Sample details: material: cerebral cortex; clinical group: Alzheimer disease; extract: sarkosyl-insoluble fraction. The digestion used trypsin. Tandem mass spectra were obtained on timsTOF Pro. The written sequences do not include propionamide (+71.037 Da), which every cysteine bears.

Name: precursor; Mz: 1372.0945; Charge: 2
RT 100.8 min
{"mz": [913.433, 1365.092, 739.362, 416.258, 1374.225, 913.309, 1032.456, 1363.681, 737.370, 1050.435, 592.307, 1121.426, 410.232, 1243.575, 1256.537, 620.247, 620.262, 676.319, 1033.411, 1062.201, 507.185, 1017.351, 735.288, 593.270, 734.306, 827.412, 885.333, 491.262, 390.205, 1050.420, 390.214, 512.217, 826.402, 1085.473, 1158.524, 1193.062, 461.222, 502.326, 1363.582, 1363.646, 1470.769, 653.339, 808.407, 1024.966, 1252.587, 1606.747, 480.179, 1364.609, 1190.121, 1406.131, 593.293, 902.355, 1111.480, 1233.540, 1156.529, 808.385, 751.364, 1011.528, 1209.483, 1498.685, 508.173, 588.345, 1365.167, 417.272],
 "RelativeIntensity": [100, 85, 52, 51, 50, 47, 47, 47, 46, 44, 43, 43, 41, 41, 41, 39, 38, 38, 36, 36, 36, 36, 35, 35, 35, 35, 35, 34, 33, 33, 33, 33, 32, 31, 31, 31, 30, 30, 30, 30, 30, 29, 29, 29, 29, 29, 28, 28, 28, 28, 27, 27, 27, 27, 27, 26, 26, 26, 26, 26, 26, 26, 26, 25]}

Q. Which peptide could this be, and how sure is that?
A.
#1 EDDFLNNAMSSLYSGWSSFTTGASR | 0.99

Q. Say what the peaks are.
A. {"y4": 390.205, "y5": 491.262, "y6": 592.307, "b5": 620.262, "b6": 734.306, "y7": 739.362, "y14-H2O 2+": 751.364, "y8-H2O": 808.385, "y8": 826.402, "b8-NH3": 902.355, "y9": 913.433, "b9-NH3": 1033.411, "b9": 1050.420, "y11": 1156.529, "y12": 1243.575, "prec-NH3 2+": 1363.582, "y15": 1606.747}

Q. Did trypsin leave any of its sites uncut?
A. No missed sites.

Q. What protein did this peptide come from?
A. ADP-ribosylation factor GTPase-activating protein 1 (ARFGAP1, Q8N6T3), residues 196 to 220.

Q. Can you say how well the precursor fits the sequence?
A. Computed m/z 1372.1007, giving -4.5 ppm error.

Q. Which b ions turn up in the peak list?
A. b5, b6 and b9.